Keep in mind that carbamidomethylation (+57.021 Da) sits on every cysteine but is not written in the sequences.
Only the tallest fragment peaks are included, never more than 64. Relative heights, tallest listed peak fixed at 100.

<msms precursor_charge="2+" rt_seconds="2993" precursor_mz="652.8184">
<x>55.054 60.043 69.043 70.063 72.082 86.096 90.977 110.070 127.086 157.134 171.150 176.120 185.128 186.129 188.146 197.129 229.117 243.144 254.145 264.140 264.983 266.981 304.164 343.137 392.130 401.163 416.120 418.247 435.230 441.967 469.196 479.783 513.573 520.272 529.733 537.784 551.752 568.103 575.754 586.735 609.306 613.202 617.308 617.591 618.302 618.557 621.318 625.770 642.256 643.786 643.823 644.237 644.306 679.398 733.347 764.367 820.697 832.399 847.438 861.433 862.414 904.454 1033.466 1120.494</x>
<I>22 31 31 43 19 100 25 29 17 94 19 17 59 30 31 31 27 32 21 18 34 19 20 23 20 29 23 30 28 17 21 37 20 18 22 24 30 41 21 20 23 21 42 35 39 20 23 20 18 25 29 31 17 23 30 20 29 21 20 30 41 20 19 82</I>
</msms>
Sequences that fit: {"ALSGDDTLDLER": "90%"}
Modified residues: none; Formula: C53H89N15O23; From protein: AbrB family transcriptional regulator (spoVR, I3R8E6); Residues: 414-425; Measured neutral mass: 1303.622 Da; Order not fixed by the main ion series: G4-D5, D6-L10, E11-R12
Assignments: 86.096 immonium L/I, 157.134 a2, 185.128 b2, 254.145 b3-H2O, 304.164 y2, 551.752 y10-H2O²⁺, 617.308 y11²⁺, 643.823 precursor-H2O²⁺, 644.306 precursor-NH3²⁺, 861.433 y7, 1033.466 y9, 1120.494 y10

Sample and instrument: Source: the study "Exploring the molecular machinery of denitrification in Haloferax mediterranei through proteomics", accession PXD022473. Source species: Haloferax mediterranei ATCC 33500. Recorded for this sample: strain: R-4 (ATCC 33500); material: membrane fraction (detergent micelles); genotype: wild type; treatment: anaerobic with 50 mM nitrate (denitrifying); time: 6 days anaerobic incubation; medium: 20% salt water with 0.5% yeast extract; extract: Triton X-100 solubilised membrane proteins; method: reversed-phase peptide LC, positive ESI QTOF, Auto MS/MS. Digestion was done with trypsin. Fragmentation used: CID.